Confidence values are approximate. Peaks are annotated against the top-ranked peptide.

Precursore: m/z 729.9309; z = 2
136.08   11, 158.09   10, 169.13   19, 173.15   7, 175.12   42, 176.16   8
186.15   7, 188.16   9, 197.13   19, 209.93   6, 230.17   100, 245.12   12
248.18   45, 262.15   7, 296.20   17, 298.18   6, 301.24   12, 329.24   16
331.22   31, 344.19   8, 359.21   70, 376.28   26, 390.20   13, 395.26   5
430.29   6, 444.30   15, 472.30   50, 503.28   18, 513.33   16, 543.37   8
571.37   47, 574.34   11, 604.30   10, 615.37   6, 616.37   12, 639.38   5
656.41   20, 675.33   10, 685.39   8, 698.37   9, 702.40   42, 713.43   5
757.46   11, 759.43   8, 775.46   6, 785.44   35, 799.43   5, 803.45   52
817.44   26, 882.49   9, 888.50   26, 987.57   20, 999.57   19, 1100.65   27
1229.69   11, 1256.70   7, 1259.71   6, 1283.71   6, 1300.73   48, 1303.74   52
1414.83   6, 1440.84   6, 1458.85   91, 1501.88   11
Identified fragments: y1 +R (175.12) | y2 +S (262.15) | y6 (656.41) | y7 +T (757.46) | y8 +M (888.50) | y9 +V (987.57) | y10 +L (1100.65) | b1 +(tmt)-E (359.21) | b2 +L (472.30) | b3 +V (571.37) | b4 +M (702.40) | b5 +T (803.45) | b7 +PV (999.57) | y1-NH3 (158.09) | y2-NH3 (245.12) | y3-NH3 (344.19) | y6-NH3 (639.38) | b5-H2O (785.44) | b6-H2O (882.49) | a1 (331.22) | a2 (444.30) | a3 (543.37) | a5 (775.46) | precursor (1458.85) | PV-CO internal (169.13) | PV internal (197.13) | PVV internal (296.20) | TPV internal (298.18) | PVVV internal (395.26) | intact tag (230.17)
Best match: (tmt)-ELVMTPVVVSR - very strong, 99%
Mods: a TMT 6/10/11-plex tag on the N-terminus
Calculated mass: 1457.8479 Da
Precursor mass error: -0.4 ppm
Cleavages seen: 8 of 10
Order not fixed by the main ion series: P6-V7

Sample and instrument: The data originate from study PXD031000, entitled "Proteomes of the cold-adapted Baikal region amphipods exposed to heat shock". The sample: organism: Eulimnogammarus cyaneus; material: whole body; mixed conditions: heat shock (24.6 °C, 24 h), control 6 °C before and after exposition, pooled reference. The protease used was trypsin. The measurements were made on Q Exactive. The software merged each recognised isotope cluster into one peak at charge 1.